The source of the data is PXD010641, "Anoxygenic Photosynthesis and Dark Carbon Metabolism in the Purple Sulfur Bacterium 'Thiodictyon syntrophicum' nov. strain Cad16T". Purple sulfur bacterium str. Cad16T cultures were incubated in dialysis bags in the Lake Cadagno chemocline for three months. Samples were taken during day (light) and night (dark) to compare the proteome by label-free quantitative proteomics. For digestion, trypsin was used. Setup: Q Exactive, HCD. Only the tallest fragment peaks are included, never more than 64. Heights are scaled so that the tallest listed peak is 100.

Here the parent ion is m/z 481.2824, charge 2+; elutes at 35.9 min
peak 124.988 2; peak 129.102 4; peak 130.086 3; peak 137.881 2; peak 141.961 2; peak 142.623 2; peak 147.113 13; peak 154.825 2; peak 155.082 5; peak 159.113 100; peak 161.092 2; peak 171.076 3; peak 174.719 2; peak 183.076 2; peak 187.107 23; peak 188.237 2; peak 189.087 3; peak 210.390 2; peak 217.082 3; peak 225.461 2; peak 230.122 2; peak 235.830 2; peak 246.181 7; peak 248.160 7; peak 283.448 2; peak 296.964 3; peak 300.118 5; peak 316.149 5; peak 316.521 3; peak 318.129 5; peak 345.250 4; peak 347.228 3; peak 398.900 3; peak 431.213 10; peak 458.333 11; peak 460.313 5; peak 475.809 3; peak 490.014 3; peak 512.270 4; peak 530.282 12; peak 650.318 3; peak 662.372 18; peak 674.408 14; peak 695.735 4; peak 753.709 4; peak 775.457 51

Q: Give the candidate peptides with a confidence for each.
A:
#1 SVTSELVVK - high

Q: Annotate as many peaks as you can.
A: 129.102 = y1-H2O, 130.086 = y1-NH3, 147.113 = y1, 159.113 = a2, 161.092 = internal TS-CO, 171.076 = internal TS-H2O, 187.107 = b2, 189.087 = internal TS, 217.082 = internal SE, 246.181 = y2, 300.118 = internal TSE-H2O, 318.129 = internal TSE, 345.250 = y3, 431.213 = internal TSEL, 458.333 = y4, 674.408 = y6, 775.457 = y7

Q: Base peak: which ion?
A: m/z 159.113 is a2: the first 2 residues (SV), charge 1+, minus CO.